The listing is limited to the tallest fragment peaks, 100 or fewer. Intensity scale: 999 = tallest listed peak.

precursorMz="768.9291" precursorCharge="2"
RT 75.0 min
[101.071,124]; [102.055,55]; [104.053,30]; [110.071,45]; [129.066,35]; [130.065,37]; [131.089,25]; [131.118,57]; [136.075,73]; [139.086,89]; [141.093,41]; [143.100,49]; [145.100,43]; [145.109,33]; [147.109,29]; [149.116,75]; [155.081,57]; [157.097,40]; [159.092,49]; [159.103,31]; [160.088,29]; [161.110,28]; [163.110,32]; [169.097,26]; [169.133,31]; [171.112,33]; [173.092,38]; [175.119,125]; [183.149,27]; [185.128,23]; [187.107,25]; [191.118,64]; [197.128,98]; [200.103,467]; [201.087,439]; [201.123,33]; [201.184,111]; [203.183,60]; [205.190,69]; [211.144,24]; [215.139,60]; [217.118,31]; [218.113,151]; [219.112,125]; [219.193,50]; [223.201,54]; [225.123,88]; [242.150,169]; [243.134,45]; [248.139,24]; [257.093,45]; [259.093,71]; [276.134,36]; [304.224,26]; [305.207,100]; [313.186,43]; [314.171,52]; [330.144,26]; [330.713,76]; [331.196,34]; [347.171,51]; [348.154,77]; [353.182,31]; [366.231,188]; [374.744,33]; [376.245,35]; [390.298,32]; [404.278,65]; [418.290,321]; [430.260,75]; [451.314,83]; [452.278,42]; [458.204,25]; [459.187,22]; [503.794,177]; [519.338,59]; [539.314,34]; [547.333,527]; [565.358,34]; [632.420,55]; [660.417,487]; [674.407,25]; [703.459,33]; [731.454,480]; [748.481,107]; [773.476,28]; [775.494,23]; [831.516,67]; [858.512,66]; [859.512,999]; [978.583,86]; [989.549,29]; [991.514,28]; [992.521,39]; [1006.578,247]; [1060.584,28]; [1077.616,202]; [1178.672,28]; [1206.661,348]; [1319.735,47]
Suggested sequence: [+304.2054]-LELAQFAELQA
Probability: 99%
Other contenders: -
Formula: C63[13C]7H113N16[15N]O21; Precursor error: -4.3 ppm; Explained intensity: 67%; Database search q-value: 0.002; Observed mass: 1535.844 Da; Peptide ends: one end was not made by the enzyme; Order not shown by the fragments: Q10-A11
Peaks accounted for: 101.071: imm Q, 102.055: imm E, 185.128: internal LA, 191.118: internal FA-CO, 200.103: y2-H2O, 201.087: y2-NH3, 215.139: internal EL-CO, 218.113: y2, 219.112: internal FA, 225.123: internal EL-H2O, 242.150: internal LQ, 243.134: internal EL, 248.139: internal QF-CO, 276.134: internal QF, 305.207: intact tag, 313.186: y3-H2O, 314.171: y3-NH3, 330.144: internal FAE-H2O, 331.196: y3, 347.171: internal AQF, 348.154: internal FAE, 390.298: a1, 418.290: b1, 519.338: a2, 547.333: b2, 632.420: a3, 660.417: b3, 703.459: a4, 731.454: b4, 831.516: a5, 859.512: b5, 978.583: a6, 989.549: b6-NH3, 1006.578: b6, 1060.584: b7-NH3, 1077.616: b7, 1206.661: b8, 1319.735: b9

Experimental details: Source species: Triticum aestivum. The proteins had been digested by trypsin. Instrument | Q Exactive HF.